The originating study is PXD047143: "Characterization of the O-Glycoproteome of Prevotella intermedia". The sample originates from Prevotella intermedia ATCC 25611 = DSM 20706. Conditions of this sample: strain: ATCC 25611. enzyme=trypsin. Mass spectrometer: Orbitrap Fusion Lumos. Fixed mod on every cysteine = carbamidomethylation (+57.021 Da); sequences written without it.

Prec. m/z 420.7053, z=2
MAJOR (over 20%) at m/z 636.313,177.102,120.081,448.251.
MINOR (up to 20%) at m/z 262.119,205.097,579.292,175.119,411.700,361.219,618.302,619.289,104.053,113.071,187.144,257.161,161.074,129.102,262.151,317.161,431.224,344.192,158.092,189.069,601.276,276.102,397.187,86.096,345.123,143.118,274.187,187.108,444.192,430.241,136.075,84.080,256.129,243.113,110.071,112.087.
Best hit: GFGMSSVR (firm, 99%)
Mods: none; Calculated monoisotopic mass: 839.3960 Da; Error: +0.1 ppm; Intensity explained: 93%; Backbone bonds with an ion: 6 of 7; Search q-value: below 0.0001; Species: Prevotella intermedia; Neutral mass: 839.396 Da
Labelled peaks: Imm-M = 104.053, Imm-R-NH3 = 112.087, Imm-F = 120.081, y1-NH3 = 158.092, int GM-CO = 161.074, y1 = 175.119, a2 = 177.102, int SV = 187.108, int GM = 189.069, b2 = 205.097, y2-NH3 = 257.161, b3 = 262.119, y2 = 274.187, int GMS = 276.102, y3-NH3 = 344.192, y3 = 361.219, precursor-H2O(2+) = 411.700, y4-H2O = 430.241, y4-NH3 = 431.224, y4 = 448.251, y5 = 579.292, y6-H2O = 618.302, y6-NH3 = 619.289, y6 = 636.313